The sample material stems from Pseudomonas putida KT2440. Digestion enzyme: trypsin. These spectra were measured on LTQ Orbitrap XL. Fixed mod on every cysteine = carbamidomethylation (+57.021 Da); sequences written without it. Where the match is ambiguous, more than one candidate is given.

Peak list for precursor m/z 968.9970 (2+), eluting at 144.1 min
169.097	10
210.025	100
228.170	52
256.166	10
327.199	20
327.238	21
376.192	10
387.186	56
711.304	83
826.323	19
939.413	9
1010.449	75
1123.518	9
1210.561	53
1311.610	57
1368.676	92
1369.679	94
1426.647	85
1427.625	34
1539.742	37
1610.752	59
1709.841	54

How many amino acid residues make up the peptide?
Number of residues: 18.

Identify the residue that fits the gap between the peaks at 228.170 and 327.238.
The spacing of 99.068 matches valine (V), whose residue mass is 99.068.

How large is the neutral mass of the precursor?
M = (m/z − 1.00728) × 2 = 1935.979 Da.

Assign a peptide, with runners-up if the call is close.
{"VKVALDTSIALDGYDSNR": "99%"}

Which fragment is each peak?
228.170 is b2, 327.238 is b3, 376.192 is y3, 711.304 is y6, 826.323 is y7, 939.413 is y8, 1010.449 is y9, 1123.518 is y10, 1210.561 is y11, 1311.610 is y12, 1426.647 is y13, 1539.742 is y14, 1610.752 is y15, 1709.841 is y16

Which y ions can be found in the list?
y3, y6, y7, y8, y9, y10, y11, y12, y13, y14, y15 and y16.